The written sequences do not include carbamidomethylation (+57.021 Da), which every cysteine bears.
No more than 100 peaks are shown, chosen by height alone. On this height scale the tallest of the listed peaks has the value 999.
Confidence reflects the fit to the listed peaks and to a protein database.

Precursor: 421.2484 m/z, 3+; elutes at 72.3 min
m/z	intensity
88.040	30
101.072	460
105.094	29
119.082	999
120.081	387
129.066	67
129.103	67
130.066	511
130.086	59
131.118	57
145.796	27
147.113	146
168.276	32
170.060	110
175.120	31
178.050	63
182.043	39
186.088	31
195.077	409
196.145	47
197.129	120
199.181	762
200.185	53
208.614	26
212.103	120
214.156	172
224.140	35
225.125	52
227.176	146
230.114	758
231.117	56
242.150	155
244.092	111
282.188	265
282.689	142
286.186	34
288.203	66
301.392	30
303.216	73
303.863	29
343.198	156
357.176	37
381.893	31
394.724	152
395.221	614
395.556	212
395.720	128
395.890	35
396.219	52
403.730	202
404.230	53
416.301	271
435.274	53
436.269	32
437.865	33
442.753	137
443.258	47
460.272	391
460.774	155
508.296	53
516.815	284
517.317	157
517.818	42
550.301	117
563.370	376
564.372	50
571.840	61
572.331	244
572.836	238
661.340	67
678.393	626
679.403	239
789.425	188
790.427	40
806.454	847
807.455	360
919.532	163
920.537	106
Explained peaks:
mz,ion
88.040,imm. D
101.072,imm. Q
120.081,imm. F
129.103,y1-H2O
130.086,y1-NH3
147.113,y1
199.181,int(II-CO)
200.185,int(II-CO) M+1
212.103,b2-H2O
214.156,int(QI-CO)
227.176,int(II)
230.114,b2
231.117,b2 M+1
242.150,int(QI)
244.092,int(QD)
282.188,y4++
282.689,y4++ M+1
286.186,y2-NH3
303.216,y2
343.198,b3
357.176,int(IQD)
394.724,y6-H2O++
395.221,y6-NH3++
395.720,y6-NH3++ M+1
396.219,y6-NH3++ M+2
403.730,y6++
404.230,y6++ M+1
416.301,y3
460.272,y7++
460.774,y7++ M+1
508.296,y8-NH3++
516.815,y8++
517.317,y8++ M+1
517.818,y8++ M+2
563.370,y4
564.372,y4 M+1
571.840,y9-H2O++
572.331,y9-NH3++
572.836,y9-NH3++ M+1
678.393,y5
679.403,y5 M+1
789.425,y6-NH3
790.427,y6-NH3 M+1
806.454,y6
807.455,y6 M+1
919.532,y7
920.537,y7 M+1
Sequence: TQIIQDFLRK
Certainty: secure
Chemical formula: C57H96N16O16
Precursor mass error: +3.4 ppm
Organism: Homo sapiens
Stretches of unproven order: T1-Q2

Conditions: The sample analysed here came from Homo sapiens. Proteins were proteolysed with trypsin. Precursors were fragmented using HCD.